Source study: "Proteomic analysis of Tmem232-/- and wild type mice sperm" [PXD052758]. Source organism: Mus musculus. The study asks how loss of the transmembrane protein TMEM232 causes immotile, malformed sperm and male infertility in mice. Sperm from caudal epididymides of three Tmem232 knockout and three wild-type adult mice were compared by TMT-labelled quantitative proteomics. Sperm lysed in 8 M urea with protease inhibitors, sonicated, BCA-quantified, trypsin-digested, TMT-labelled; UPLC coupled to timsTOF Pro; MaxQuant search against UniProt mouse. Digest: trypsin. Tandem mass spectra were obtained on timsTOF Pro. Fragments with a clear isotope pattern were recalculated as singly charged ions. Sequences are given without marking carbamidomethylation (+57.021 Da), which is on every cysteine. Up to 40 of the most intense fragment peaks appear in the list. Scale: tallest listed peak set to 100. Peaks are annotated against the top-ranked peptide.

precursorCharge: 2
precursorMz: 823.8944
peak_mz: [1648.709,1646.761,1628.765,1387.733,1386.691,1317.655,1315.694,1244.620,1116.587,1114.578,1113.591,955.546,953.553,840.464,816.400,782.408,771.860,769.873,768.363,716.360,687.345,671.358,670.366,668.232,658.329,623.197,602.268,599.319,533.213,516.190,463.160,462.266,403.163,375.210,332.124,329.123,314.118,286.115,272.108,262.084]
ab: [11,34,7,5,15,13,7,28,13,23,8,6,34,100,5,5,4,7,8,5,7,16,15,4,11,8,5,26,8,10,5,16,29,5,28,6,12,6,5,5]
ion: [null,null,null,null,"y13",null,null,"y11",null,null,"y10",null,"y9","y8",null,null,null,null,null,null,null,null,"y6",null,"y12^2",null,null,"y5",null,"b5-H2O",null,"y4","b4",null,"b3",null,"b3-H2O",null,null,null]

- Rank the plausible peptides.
  EMAAMCLGLAHSLSR
Est. probability: 0.99